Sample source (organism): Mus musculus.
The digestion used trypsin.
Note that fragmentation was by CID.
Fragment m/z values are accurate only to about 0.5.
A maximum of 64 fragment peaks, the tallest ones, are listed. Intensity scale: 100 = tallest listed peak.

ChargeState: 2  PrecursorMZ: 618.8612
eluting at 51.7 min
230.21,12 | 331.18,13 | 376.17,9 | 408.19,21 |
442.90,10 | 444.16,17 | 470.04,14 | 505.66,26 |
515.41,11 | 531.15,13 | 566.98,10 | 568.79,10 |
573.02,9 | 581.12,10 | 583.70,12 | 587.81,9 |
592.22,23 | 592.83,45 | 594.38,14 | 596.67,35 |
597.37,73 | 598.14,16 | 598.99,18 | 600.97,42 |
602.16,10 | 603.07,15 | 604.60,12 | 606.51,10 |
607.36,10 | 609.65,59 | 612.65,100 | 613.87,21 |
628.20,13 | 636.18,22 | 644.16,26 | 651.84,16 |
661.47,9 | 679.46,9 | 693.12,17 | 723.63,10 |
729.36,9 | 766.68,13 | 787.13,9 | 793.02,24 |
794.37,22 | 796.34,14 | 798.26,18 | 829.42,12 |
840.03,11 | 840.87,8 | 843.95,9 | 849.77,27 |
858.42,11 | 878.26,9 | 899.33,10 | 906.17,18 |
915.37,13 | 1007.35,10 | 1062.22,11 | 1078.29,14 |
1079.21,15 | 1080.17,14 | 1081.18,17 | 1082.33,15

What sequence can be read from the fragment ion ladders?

The neutral mass of the precursor (m/z 618.8612, 2+) is 1235.708 Da.

y series (read from the C-terminus; start 19.018, water plus a proton):
y? 592.83: +573.81 = a stretch that the mass alone does not identify
y? 793.02: +200.19 = a gap, perhaps A + E, or L/I + S, or T + V
y? 906.17: +113.15 = L/I
End of the y ladder to MH+: 330.55 = T with the terminal +229.16

b series, N-terminal end first, starting from the mass of a proton (1.007):
b2 444.16: +443.15 = a gap, perhaps D + V, or L/I + T, after taking off the terminal +229.16
b3 531.15: +86.99 = S
b4 644.16: +113.01 = L/I
b6 798.26: +154.10 = a gap, perhaps G + P
b7 899.33: +101.07 = T
b8 1062.22: +162.89 = Y
Delta (MH+ - H2O - last b): 156.48 = R

Sequence with mass gaps: (+229.16)-TLSL[gap 154.10]TYR. Any L could be I.

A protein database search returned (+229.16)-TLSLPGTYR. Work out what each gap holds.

Gap 154.10 -> PG (154.074)
Total: 1235.708 Da calculated, 1235.708 Da from the precursor.

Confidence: almost certain, 99%
Peak labels:
444.16  b(2)
531.15  b(3)
592.83  y(5)
609.65  precursor-18(2+)
644.16  b(4)
793.02  y(7)
798.26  b(6)
899.33  b(7)
906.17  y(8)
1062.22  b(8)